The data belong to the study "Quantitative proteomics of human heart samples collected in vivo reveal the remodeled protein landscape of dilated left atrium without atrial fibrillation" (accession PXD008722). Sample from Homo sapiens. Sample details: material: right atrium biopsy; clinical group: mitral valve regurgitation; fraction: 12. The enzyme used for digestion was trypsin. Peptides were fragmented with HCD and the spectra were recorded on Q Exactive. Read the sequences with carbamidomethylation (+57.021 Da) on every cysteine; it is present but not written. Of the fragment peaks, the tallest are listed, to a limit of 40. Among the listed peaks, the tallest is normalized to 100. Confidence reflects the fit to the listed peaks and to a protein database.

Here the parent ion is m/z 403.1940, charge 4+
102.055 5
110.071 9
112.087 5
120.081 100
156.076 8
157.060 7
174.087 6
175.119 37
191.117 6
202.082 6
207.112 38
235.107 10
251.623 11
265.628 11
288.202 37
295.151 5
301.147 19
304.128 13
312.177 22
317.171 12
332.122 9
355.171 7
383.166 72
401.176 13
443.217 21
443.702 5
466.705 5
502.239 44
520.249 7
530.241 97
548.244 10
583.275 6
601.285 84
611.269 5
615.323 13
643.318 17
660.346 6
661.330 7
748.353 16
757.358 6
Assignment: EDRFLNSFASMHR, 0.99
Elemental formula: C69H104N22O21S
Mass error: +0.1 ppm
Cleavages seen: 9 of 12
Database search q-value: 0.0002
Protein match: NADH dehydrogenase [ubiquinone] 1 alpha subcomplex subunit 9, mitochondrial (NDUFA9, Q16795)
Organism: Homo sapiens
Neutral mass: 1608.747 Da
Order not shown by the fragments: E1-R3, N6-S7
Matched peaks: y1 at 175.119, y2 at 312.177, y3 at 443.217, y4^2+ at 265.628, y5 at 601.285, y5^2+ at 301.147, y6 at 748.353, b3 at 401.176, b4 at 548.244, b5 at 661.330, y2-NH3 at 295.151, y5-H2O at 583.275, y8-NH3^2+ at 466.705, b3-H2O at 383.166, b5-H2O at 643.318, b6-H2O at 757.358, a1 at 102.055, a4 at 520.249, internal-NS-CO at 174.087, internal-NS at 202.082, internal-SF-CO at 207.112, internal-SF at 235.107, immonium H at 110.071, immonium R-NH3 at 112.087, immonium F at 120.081